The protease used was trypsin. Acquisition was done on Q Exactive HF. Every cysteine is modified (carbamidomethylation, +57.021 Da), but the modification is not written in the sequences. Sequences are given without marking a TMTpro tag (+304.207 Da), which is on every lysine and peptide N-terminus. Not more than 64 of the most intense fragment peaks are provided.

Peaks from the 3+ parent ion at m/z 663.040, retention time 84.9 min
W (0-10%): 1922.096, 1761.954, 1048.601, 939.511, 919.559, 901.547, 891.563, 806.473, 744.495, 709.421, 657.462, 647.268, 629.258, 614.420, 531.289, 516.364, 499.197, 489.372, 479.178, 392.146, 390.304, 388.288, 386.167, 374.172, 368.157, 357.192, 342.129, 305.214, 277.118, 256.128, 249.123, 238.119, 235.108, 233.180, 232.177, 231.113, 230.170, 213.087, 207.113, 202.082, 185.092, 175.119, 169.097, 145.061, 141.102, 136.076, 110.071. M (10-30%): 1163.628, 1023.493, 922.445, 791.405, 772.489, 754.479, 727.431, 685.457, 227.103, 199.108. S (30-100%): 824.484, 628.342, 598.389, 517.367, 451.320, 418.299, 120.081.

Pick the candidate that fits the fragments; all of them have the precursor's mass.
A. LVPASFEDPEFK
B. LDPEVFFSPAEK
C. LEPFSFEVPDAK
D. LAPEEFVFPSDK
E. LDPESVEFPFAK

It's A: LVPASFEDPEFK.

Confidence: 0.99
Fragment assignments: 120.081 [imm(F)], 141.102 [PA-CO internal], 169.097 [PA internal], 185.092 [DP-CO internal], 199.108 [PE-CO internal], 207.113 [SF-CO internal], 213.087 [DP internal], 227.103 [PE internal], 235.108 [SF internal], 238.119 [PAS-H2O internal], 249.123 [FE-CO internal], 256.128 [PAS internal], 277.118 [FE internal], 305.214 [tag ion], 342.129 [EDP internal], 374.172 [PEF internal], 390.304 [a1], 392.146 [FED internal], 418.299 [b1], 451.320 [y1], 479.178 [SFED internal], 489.372 [a2], 517.367 [b2], 598.389 [y2], 614.420 [b3], 647.268 [PASFED internal], 657.462 [a4], 685.457 [b4], 709.421 [y3-H2O], 727.431 [y3], 744.495 [a5], 754.479 [b5-H2O], 772.489 [b5], 806.473 [y4-H2O], 824.484 [y4], 891.563 [a6], 901.547 [b6-H2O], 919.559 [b6], 939.511 [y5], 1048.601 [b7], 1163.628 [b8]